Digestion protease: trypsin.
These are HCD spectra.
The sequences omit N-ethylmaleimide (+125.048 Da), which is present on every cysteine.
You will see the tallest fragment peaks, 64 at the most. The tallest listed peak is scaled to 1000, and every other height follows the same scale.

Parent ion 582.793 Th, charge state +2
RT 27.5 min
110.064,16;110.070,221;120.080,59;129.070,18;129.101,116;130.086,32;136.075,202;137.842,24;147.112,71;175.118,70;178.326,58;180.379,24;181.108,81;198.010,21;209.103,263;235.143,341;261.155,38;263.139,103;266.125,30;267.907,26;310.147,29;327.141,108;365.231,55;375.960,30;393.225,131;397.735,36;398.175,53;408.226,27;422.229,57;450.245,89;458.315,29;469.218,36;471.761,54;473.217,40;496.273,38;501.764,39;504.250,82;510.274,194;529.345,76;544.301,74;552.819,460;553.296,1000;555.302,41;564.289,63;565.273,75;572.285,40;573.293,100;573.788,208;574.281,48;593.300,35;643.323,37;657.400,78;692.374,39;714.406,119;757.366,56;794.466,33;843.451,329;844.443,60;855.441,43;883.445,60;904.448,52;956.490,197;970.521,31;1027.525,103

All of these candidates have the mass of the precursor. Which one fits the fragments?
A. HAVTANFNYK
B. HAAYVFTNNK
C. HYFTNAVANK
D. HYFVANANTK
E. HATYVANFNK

E
Count of matched b and y ions: 4 for A, 6 for B, 4 for C, 2 for D and 15 for E.

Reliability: 99%
Assignments:
ion	m/z
immonium H	110.070
immonium F	120.080
y1-H2O	129.101
y1-NH3	130.086
immonium Y	136.075
y1	147.112
a2	181.108
b2	209.103
y2	261.155
b3	310.147
y3	408.226
b4	473.217
b5	572.285
parent-H2O²⁺	573.788
parent-NH3²⁺	574.281
y5	593.300
b6	643.323
y6	692.374
b7	757.366
y7	855.441
b8	904.448
y8	956.490
y9	1027.525